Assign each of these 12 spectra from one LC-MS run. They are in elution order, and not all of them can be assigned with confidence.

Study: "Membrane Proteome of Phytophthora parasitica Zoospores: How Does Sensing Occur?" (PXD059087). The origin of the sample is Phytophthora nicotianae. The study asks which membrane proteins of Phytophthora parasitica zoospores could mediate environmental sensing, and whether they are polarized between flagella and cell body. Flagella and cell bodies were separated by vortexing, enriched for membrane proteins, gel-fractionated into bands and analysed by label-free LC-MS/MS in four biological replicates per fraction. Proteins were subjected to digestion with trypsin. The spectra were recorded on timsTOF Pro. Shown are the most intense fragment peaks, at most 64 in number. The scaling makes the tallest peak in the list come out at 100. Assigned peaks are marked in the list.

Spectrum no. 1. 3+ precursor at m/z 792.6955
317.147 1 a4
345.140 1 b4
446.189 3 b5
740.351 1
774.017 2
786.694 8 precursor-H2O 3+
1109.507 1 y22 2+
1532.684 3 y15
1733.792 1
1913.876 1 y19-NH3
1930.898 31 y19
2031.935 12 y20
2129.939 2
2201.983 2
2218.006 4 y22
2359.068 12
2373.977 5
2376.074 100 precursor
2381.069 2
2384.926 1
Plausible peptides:
1. GTGETPTTVTASQGTNHAC[Carbamidomethyl]AADTK	0.60
2. other	0.40
Neutral mass: 2375.065 Da

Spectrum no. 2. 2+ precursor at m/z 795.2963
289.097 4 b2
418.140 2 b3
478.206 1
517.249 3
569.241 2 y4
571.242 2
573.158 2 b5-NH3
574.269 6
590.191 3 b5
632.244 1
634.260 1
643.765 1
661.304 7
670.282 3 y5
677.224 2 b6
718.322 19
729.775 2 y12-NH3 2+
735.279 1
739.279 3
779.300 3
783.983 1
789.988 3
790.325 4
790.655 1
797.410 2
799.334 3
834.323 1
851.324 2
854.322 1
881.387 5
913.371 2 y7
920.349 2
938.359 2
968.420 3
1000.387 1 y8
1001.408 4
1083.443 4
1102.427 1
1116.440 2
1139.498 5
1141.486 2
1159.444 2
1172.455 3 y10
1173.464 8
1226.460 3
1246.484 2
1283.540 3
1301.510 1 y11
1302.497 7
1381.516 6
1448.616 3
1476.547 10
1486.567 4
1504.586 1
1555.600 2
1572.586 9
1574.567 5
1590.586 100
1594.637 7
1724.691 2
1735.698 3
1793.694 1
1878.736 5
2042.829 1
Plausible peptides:
1. NC[Propionamide]EGDSDQTC[Carbamidomethyl]DFK	0.40
2. other	0.60
Neutral mass: 1588.578 Da

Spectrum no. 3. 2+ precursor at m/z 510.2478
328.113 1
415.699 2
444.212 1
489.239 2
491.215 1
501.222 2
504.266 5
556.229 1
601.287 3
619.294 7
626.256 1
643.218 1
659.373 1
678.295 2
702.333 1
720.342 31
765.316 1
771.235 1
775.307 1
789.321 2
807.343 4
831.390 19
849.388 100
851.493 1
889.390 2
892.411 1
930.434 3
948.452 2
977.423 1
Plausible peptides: unknown
Neutral mass: 1018.481 Da

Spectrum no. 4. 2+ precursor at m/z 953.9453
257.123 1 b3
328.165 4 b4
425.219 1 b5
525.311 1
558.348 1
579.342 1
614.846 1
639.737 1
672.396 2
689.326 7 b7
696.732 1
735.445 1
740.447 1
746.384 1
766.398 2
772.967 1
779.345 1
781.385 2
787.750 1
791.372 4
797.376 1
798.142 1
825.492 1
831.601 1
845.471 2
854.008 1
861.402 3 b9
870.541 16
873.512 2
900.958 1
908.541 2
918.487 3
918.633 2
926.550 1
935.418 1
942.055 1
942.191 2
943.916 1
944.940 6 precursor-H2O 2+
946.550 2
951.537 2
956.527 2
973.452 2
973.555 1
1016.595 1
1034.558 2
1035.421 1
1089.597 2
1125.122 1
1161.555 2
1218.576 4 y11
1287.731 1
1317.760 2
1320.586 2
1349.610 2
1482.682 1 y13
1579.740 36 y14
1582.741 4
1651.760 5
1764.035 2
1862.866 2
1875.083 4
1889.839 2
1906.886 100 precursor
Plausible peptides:
1. GQAAPYTATSC[Carbamidomethyl]TSTLSYK	0.40
2. other	0.60
Neutral mass: 1905.876 Da

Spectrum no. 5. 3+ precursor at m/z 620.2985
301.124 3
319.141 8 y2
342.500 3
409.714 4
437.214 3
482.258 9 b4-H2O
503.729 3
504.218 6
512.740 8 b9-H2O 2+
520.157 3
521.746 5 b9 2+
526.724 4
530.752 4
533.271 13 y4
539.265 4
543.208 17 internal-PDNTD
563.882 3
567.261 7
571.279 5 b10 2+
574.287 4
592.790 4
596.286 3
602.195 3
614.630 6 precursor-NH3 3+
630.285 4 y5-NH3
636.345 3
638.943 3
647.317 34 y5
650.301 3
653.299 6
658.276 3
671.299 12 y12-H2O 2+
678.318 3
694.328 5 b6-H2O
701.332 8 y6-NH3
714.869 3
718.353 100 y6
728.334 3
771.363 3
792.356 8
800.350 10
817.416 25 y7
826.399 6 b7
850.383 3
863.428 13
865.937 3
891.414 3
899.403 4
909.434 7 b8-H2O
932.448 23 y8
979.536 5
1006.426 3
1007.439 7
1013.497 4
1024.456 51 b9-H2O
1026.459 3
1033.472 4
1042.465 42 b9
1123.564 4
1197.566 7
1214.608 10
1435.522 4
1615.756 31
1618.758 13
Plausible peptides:
1. ELEKPDNTDVANTIHY	0.90
Elemental formula: C80H123N21O30
Error: -0.4 ppm
Share of listed intensity explained: 63%
Neutral mass: 1857.874 Da

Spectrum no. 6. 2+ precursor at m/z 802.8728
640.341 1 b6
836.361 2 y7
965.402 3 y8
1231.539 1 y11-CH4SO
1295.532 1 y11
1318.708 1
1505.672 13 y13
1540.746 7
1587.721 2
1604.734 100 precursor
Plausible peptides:
1. VPISGWEGDNM[Oxidation]IDR	0.90
Elemental formula: C68H105N19O24S
Error: +0.6 ppm
Share of listed intensity explained: 92%
Neutral mass: 1603.731 Da

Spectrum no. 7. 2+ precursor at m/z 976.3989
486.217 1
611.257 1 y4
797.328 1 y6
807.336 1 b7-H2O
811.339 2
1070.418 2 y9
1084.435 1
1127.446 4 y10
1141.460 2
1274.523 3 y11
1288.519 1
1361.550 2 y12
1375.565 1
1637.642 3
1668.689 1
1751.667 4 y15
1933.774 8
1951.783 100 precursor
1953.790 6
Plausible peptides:
1. SLD[Methyl]C[Carbamidomethyl]TSFGGTDGEC[Carbamidomethyl]EFR	0.25
2. SLDC[Carbamidomethyl]TSFGGTD[Methyl]GEC[Carbamidomethyl]EFR	0.05
3. other	0.70
Neutral mass: 1950.783 Da

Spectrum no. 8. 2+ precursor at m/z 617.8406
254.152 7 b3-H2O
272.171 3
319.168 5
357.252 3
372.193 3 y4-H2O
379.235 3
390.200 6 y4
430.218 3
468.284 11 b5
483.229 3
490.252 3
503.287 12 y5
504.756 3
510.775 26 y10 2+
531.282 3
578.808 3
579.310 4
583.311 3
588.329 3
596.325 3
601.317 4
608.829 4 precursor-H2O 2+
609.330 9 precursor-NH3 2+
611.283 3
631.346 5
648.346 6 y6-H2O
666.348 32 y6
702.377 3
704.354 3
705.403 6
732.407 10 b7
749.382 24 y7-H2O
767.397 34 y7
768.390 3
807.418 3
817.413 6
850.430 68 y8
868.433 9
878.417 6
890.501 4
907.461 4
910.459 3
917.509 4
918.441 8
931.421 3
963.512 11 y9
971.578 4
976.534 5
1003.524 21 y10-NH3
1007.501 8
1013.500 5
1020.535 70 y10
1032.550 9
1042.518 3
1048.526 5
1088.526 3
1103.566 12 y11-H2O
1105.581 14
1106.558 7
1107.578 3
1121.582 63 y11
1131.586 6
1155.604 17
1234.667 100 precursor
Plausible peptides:
1. LTGIT[Dehydrated]TYLADGK	0.65
2. LTGITT[Dehydrated]YLADGK	0.25
Neutral mass: 1233.667 Da

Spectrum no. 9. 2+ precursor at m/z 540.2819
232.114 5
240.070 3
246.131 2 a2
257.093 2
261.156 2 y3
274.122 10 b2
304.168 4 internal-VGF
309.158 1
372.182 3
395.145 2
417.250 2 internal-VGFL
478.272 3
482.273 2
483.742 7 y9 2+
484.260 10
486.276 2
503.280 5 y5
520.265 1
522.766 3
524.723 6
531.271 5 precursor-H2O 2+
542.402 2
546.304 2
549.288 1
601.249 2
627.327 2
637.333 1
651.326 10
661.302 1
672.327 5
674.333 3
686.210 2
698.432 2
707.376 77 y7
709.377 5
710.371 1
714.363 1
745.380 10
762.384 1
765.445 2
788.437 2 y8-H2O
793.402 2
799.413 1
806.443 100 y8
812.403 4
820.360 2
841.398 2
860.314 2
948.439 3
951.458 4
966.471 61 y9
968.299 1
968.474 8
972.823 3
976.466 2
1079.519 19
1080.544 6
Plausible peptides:
1. IC[Carbamidomethyl]VGFLEGGK	0.99
Elemental formula: C48H78N12O14S
Error: +1.0 ppm
Share of listed intensity explained: 64%
Neutral mass: 1078.549 Da

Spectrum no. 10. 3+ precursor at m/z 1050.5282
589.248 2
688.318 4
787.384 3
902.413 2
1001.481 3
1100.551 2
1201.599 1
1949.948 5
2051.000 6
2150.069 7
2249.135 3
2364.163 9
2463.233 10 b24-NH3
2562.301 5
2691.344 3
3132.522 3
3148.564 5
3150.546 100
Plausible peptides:
1. DAVTSEAFMSAVSYAKAQVLVHSSKSYDR with an M+2 precursor	0.30
2. other	0.70
Neutral mass: 3148.563 Da (M+2 peak)

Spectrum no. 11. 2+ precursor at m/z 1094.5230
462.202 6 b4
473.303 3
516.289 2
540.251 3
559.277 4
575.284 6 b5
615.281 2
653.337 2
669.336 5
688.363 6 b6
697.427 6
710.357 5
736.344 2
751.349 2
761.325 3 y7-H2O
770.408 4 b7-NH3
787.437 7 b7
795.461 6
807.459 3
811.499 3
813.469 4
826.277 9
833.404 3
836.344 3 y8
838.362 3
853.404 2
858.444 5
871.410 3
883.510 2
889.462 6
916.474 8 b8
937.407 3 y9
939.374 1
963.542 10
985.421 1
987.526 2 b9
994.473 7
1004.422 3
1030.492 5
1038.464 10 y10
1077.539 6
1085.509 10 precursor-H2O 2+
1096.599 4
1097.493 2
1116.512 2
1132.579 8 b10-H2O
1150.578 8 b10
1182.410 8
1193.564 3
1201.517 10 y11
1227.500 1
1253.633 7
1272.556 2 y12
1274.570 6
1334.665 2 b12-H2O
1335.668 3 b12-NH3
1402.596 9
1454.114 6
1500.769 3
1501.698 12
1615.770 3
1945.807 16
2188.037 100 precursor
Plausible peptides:
1. SNPYLIVEAYTTGQSC[Carbamidomethyl]AADK	0.90
Elemental formula: C94H146N24O34S
Error: +7.3 ppm
Share of listed intensity explained: 50%
Neutral mass: 2187.031 Da

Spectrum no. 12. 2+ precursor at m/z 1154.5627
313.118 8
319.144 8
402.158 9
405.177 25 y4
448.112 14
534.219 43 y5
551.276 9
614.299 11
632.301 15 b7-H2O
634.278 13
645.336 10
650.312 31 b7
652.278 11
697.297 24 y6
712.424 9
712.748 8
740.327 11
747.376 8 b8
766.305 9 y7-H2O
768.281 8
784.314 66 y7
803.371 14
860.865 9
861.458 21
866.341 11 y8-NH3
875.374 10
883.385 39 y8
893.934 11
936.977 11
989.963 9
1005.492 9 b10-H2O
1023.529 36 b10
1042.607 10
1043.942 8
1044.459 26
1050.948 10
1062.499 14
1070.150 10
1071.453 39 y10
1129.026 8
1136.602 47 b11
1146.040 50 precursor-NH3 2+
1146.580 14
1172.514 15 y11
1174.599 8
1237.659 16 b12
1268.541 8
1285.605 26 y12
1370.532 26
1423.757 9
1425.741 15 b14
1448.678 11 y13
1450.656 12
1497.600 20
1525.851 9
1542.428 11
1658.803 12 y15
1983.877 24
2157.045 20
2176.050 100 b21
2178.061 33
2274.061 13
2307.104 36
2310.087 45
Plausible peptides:
1. VYGAGTTPLYLTSTVSYESNAN	0.99
Elemental formula: C102H154N24O37
Error: +8.7 ppm
Share of listed intensity explained: 52%
Neutral mass: 2307.111 Da